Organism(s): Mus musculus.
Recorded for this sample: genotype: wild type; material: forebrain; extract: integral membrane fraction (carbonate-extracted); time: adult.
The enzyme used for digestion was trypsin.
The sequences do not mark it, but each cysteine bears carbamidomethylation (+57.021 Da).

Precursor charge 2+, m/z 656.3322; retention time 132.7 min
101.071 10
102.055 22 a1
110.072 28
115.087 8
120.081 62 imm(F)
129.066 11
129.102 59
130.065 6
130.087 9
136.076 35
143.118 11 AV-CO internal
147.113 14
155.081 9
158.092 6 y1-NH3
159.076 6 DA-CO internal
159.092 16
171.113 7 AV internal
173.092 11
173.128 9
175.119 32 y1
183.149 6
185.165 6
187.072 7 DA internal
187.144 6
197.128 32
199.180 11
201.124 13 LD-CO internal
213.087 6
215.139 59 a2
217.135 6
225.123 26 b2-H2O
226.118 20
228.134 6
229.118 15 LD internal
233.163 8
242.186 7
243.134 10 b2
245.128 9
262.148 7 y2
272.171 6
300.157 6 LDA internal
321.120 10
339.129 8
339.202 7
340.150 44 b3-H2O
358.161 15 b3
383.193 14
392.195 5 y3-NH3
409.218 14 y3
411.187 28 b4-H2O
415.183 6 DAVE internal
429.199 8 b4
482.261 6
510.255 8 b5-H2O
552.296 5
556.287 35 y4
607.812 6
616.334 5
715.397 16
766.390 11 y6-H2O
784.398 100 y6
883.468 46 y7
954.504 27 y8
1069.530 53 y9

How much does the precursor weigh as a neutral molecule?
1310.650 Da, obtained as 2 × (m/z − 1.00728).

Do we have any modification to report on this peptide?
No, there is none to report.

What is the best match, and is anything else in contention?
ELDAVEVFFSR 99%

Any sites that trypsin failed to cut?
No, none.